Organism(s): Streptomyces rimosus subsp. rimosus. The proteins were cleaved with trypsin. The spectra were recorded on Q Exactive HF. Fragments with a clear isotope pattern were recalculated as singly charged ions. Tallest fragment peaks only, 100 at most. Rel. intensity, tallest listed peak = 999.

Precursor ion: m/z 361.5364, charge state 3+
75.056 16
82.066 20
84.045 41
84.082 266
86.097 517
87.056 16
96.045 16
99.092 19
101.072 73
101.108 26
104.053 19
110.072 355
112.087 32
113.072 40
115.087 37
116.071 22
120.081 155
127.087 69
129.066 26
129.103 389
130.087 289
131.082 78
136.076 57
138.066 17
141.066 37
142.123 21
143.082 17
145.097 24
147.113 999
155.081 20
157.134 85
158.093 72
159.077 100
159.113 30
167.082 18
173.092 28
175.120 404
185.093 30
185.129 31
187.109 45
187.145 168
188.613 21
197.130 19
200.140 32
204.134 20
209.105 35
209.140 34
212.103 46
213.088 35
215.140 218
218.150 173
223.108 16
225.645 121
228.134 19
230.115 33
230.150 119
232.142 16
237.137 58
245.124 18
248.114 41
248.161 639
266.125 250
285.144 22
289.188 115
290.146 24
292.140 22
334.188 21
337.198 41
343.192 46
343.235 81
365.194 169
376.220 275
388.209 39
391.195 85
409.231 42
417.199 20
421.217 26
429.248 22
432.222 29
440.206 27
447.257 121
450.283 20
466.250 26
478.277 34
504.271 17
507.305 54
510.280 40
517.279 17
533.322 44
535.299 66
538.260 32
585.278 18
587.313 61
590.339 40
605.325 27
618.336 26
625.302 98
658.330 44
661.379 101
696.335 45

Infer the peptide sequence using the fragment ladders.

With m/z 361.5364 and charge 3+, the precursor has a neutral mass of 1081.587 Da.

y fragments, read from the C-terminus, starting with one water and one proton (19.018):
y1 147.113: +128.095 = K
y2 218.150: +71.037 = A
y3 289.188: +71.038 = A
y4 376.220: +87.032 = S
y5 447.257: +71.037 = A
y7 605.325: +158.068 = a gap that may be A + S, or G + T (this step gives no order)
Delta mass, final y ion to intact peptide (MH+): 477.27 = a gap of unknown composition

b ladder (N-terminus first), start = proton (1.007):
b(n) 129.066: +128.059 = a gap that may be Q, or A + G (this step gives no order)
b(n) 266.125: +137.059 = H
b(n) 365.194: +99.069 = V
b(n) 478.277: +113.083 = L/I
b(n) 535.299: +57.022 = G

b 535.299 plus y 447.257 differs from the neutral mass plus two protons by 101.05 = T

So far the sequence reads <128.059>HVLGTASAAK, with masses in place of the unread parts. Any L could be I.

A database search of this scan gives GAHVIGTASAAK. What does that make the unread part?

GA accounts for the 128.059 gap (calc. 128.059).
Peptide mass: 1081.588 Da (calculated).

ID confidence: 99%
Fragment ions: 147.113 is y1+; 86.097 is immonium L/I; 129.103 is y1-H2O+; 110.072 is immonium H; 130.087 is y1-NH3+; 376.220 is y4+; 84.082 is immonium K-NH3; 266.125 is b3+; 218.150 is y2+; 365.194 is b4+; 447.257 is y5+; 289.188 is y3+; 159.077 is internal-GT; 131.082 is internal-GT-CO; 101.072 is a2+; 535.299 is b6+; 587.313 is y7-H2O+; 237.137 is internal-HV; 507.305 is a6+; 212.103 is internal-GTA-H2O; 248.114 is b3-H2O+; 337.198 is a4+; 115.087 is internal-AA-CO; 141.066 is internal-GT-H2O; 209.105 is internal-AH; 209.140 is internal-HV-CO; 478.277 is b5+; 230.115 is internal-GTA; 200.140 is y2-H2O+; 173.092 is internal-TA; 605.325 is y7+; 129.066 is b2+; 618.336 is b7-H2O+; 101.108 is immonium K; 145.097 is y3++; 429.248 is y5-H2O+; 188.613 is y4++; 155.081 is internal-TA-H2O; 450.283 is a5+; 143.082 is internal-AA